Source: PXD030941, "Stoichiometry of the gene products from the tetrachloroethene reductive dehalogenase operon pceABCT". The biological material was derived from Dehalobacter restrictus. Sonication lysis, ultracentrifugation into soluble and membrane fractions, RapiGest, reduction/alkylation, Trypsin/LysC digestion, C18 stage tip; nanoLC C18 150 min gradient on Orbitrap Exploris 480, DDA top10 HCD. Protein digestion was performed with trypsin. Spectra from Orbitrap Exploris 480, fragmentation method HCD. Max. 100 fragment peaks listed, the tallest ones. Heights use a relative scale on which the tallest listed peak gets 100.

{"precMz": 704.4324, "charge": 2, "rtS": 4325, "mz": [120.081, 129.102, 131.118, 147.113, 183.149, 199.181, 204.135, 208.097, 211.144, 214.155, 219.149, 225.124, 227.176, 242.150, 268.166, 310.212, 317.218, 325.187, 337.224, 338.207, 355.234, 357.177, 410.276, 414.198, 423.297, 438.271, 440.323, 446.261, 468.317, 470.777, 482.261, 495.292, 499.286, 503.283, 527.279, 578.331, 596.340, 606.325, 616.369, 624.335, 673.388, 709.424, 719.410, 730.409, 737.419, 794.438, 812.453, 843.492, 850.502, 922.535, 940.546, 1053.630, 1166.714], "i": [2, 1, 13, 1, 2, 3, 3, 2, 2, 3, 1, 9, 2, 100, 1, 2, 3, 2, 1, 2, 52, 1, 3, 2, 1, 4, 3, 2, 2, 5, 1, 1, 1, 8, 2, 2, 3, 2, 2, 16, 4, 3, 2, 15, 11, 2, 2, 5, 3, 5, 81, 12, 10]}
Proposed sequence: LQIIPLGGLGEIGK 99%
PTMs: none
Molecular formula: C65H114N16O18
Monoisotopic mass: 1406.8497 Da
Precursor error: +0.4 ppm
Explained intensity: 82%
Cleavages seen: 12 of 13
Protein: Ribonuclease J (rnj, A0A857DLL4)
Location: 7-20
Observed mass: 1406.850 Da
Explained peaks:
147.11	y1
204.14	y2
317.22	y3
446.26	y4
503.28	y5
616.37	y6
673.39	y7
730.41	y8
843.49	y9
940.55	y10
470.78	y10^2+
1053.63	y11
1166.71	y12
242.15	b2
355.23	b3
468.32	b4
129.10	y1-H2O
922.54	y10-H2O
225.12	b2-NH3
337.22	b3-H2O
338.21	b3-NH3
214.16	a2
440.32	a4
183.15	int(IP-CO)
199.18	int(II-CO)
211.14	int(IP)
227.18	int(II)
268.17	int(PLG)
325.19	int(PLGG)
357.18	int(GLGE)
438.27	int(PLGGL)
495.29	int(PLGGLG)